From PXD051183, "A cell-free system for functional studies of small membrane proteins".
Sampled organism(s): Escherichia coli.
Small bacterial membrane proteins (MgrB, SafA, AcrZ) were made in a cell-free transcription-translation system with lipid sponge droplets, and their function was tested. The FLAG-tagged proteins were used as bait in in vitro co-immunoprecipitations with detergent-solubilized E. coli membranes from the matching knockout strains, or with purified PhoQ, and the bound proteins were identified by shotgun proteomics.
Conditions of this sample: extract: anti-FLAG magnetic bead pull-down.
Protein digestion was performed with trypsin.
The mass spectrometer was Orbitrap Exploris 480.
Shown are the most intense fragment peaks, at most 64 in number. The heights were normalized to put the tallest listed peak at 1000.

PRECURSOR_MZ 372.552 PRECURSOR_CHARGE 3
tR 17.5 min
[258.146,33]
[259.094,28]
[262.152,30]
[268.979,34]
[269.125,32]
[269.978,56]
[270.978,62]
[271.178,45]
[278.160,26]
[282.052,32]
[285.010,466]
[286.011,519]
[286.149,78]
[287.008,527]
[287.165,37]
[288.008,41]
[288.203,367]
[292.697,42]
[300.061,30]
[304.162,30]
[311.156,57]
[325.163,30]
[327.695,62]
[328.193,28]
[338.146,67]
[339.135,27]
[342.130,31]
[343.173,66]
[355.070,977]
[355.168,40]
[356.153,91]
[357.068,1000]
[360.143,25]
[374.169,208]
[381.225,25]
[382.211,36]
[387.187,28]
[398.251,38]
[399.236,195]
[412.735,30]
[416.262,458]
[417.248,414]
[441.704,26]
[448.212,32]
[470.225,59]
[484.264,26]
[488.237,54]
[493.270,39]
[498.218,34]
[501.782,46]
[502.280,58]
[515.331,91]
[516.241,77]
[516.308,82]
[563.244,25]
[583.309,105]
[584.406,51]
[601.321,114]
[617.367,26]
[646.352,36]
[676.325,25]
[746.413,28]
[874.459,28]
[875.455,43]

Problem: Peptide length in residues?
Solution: Peptide length = 9 residues.

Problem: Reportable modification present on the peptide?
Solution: Modifications to report: none.

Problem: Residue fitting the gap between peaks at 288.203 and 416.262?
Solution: Between the peaks lies a gap of 128.059, matching glutamine (Q), for which the residue mass is 128.059.

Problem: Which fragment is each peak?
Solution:
- 288.203: y2
- 416.262: y3
- 515.331: y4
- 874.459: y7
- 501.782: y8++
- 601.321: b5
- 271.178: y2-NH3
- 398.251: y3-H2O
- 399.236: y3-NH3
- 493.270: y8-NH3++
- 583.309: b5-H2O

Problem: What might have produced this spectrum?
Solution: IKEETVQLR
Reliability: 0.99

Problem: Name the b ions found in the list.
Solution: b5.

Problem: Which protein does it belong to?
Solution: Mechanosensitive channel MscK (mscK, P77338), residues 84 to 92.

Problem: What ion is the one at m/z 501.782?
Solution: The ion y8++ accounts for m/z 501.782: the last 8 residues (KEETVQLR), charge 2+.